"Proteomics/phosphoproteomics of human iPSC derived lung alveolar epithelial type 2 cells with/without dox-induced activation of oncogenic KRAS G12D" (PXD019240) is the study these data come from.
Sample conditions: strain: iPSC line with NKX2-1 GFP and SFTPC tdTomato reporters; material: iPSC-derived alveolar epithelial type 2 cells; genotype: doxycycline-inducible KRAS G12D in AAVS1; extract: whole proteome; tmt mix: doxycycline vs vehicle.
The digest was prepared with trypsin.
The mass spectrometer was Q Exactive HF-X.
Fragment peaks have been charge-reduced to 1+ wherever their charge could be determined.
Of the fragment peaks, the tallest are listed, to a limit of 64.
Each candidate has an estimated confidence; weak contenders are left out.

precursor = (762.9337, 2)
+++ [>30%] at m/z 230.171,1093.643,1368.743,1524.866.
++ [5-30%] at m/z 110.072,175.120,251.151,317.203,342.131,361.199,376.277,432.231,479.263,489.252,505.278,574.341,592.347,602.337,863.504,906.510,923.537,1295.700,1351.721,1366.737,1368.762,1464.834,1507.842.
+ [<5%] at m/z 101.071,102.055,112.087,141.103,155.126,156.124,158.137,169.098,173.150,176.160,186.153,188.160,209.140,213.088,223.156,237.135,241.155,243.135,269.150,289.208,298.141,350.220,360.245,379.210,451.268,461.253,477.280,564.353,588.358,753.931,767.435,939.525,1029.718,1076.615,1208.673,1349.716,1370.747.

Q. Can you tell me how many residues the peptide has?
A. It contains 9 residues.

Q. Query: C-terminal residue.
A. It is arginine (R).

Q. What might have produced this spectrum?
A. [TMT6plex]-SDGIPMYK[TMT6plex]R (near certain)

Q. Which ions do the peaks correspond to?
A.
* 175.120 = y1+ +R
* 923.537 = y5+
* 1093.643 = y7+ +GI
* 1208.673 = y8+ +D
* 317.203 = b1+ +[TMT6plex]-S
* 432.231 = b2+ +D
* 489.252 = b3+ +G
* 602.337 = b4+ +I
* 906.510 = y5-NH3+
* 1076.615 = y7-NH3+
* 289.208 = a1+
* 461.253 = a3+
* 574.341 = a4+
* 753.931 = prec-H2O++
* 1524.866 = prec+
* 112.087 = immonium R-NH3
* 230.171 = intact tag

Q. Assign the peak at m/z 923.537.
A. m/z 923.537 represents y5+, namely the last 5 residues (PMYKR), charge 1+.